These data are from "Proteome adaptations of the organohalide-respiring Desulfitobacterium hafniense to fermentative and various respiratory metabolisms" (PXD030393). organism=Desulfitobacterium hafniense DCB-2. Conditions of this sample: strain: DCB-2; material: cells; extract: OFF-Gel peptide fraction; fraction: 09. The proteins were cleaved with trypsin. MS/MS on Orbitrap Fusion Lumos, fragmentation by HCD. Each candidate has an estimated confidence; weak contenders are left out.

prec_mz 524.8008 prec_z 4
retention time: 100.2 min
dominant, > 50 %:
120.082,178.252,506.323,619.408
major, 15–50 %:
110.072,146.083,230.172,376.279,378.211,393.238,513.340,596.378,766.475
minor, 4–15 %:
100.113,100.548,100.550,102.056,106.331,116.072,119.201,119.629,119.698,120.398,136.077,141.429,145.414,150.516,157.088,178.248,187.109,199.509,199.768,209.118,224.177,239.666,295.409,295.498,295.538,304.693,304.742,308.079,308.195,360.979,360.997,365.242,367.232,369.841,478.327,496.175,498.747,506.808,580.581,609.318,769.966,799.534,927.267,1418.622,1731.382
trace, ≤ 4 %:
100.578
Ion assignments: 376.279 (y1), 513.340 (y2), 609.318 (y8++), 393.238 (b1), 506.323 (b2), 619.408 (b3), 766.475 (b4), 596.378 (y3-CH4SO), 365.242 (a1), 478.327 (a2), 110.072 (imm. H), 120.082 (imm. F), 136.077 (imm. Y), 230.172 (tag ion)
Match: [TMT6plex]-YILFLNNDTIM[Oxidation]HK[TMT6plex]
Confidence in the match: high, 99%
Molecular formula: C91[13C]8H156N20[15N]2O25S
Backbone bonds with an ion: 7 of 12
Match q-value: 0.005
Organism: Desulfitobacterium hafniense
Measured neutral mass: 2095.174 Da
Residues the ladder does not order: N6-M11